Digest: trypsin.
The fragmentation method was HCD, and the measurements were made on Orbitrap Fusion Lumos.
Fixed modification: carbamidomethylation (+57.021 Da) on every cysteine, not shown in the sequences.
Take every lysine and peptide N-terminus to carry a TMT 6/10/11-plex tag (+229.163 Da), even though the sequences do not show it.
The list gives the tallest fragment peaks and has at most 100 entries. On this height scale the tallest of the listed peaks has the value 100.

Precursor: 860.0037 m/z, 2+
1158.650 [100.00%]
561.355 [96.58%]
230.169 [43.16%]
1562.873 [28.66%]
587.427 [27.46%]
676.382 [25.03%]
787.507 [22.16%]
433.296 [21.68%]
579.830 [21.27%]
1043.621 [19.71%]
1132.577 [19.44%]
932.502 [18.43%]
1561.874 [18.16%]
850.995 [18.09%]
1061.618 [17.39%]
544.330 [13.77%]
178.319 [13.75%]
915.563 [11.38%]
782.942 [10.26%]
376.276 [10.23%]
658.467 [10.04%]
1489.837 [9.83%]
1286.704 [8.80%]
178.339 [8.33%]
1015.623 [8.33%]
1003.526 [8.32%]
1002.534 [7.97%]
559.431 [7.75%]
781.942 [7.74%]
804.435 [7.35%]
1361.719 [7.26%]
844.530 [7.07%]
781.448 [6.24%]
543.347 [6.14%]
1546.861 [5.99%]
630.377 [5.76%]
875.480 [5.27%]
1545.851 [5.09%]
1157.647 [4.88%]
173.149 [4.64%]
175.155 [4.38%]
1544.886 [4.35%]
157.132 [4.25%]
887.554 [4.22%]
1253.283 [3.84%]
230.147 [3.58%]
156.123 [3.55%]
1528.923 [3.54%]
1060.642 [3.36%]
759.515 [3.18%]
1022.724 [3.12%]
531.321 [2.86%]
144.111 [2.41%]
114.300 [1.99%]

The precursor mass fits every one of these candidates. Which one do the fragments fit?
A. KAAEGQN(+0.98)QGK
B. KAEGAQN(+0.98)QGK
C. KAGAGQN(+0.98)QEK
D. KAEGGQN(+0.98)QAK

Candidate B: KAEGAQN(+0.98)QGK. Number of matched b and y ions: 13 for A, 17 for B, 4 for C and 8 for D.

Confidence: near certain
Assigned peaks: whole tag = 230.169, y1+ = 376.276, y2+ = 433.296, y3-H2O+ = 543.347, y3-NH3+ = 544.330, a1+ = 559.431, y3+ = 561.355, b7++ = 579.830, b1+ = 587.427, b2+ = 658.467, y4+ = 676.382, a3+ = 759.515, b3+ = 787.507, y5+ = 804.435, b4+ = 844.530, p-H2O++ = 850.995, y6+ = 875.480, b5+ = 915.563, y7+ = 932.502, a6+ = 1015.623, b6+ = 1043.621, y9+ = 1132.577, b7+ = 1158.650, b8+ = 1286.704